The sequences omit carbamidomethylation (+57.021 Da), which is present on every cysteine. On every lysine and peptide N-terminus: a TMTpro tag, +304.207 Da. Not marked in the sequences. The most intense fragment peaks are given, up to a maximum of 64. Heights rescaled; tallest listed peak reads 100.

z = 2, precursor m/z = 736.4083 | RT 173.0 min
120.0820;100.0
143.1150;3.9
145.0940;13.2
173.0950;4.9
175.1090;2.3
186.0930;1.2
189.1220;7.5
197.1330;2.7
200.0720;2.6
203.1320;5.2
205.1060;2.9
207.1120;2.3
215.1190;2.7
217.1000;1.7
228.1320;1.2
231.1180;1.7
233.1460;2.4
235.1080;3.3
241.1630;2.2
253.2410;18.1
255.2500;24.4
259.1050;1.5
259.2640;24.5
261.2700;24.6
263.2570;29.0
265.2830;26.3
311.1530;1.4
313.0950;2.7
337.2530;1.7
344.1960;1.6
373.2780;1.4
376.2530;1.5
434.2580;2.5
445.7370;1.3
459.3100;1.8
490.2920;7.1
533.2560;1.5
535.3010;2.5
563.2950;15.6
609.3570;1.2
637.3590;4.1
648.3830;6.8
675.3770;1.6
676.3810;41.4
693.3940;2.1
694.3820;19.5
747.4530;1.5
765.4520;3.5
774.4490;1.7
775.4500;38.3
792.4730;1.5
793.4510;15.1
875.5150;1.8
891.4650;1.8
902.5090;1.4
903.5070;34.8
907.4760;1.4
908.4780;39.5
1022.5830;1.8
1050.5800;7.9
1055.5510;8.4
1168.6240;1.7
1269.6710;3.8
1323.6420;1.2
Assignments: [(120.0820, "imm F"), (376.2530, "b1"), (490.2920, "b2"), (609.3570, "a3"), (637.3590, "b3"), (676.3810, "b4-H2O"), (694.3820, "b4"), (765.4520, "a5"), (775.4500, "b5-H2O"), (793.4510, "b5"), (891.4650, "b6-NH3"), (908.4780, "b6"), (1055.5510, "b7"), (1168.6240, "b8"), (1269.6710, "b9")]
Sequences that fit:
1) ANFGVDFLTAL | 0.99
Elemental formula: C63[13C]7H107N13[15N]2O19
Precursor mass error: -1.5 ppm
Matched intensity: 48%
Bond coverage: 9 of 10
From protein: Tubulin-specific chaperone E (Tbce, A0A8C2MZP0)
Location: 75-85
Organism: Cricetulus griseus
Precursor neutral mass: 1470.802 Da
Stretches of unproven order: A10-L11

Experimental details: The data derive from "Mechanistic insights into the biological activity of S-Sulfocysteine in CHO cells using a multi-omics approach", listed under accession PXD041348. Source organism: Cricetulus griseus. Sample details: run type: fraction series; strain: CHO-K1 GS; material: cells; extract: tryptic peptides, high pH reversed-phase fraction; fraction: fraction 3. The peptides result from digestion with trypsin. Note that the instrument was timsTOF Pro.